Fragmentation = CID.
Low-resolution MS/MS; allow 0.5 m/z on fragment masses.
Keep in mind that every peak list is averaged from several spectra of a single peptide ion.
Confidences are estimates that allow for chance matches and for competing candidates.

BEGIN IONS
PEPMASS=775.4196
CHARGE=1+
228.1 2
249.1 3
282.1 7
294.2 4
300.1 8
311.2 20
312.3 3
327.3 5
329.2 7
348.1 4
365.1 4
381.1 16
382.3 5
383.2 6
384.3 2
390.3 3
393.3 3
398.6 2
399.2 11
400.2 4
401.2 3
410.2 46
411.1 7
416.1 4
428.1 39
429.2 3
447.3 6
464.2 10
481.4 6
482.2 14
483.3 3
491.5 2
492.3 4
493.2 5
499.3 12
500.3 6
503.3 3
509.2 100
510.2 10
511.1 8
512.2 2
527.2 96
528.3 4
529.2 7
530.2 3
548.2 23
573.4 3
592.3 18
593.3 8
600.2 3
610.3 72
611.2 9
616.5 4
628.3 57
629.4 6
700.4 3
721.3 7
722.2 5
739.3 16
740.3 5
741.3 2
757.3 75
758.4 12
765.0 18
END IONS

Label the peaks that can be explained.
[(548.2, "y5"), (428.1, "b4"), (527.2, "b5"), (628.3, "b6"), (410.2, "b4-H2O"), (509.2, "b5-H2O"), (610.3, "b6-H2O"), (499.3, "a5"), (757.3, "p-H2O"), (411.1, "b4-H2O 13C"), (429.2, "b4 13C"), (510.2, "b5-H2O 13C"), (528.3, "b5 13C"), (611.2, "b6-H2O 13C"), (629.4, "b6 13C")]

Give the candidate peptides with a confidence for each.
VQTVVTE
Conf.: 99%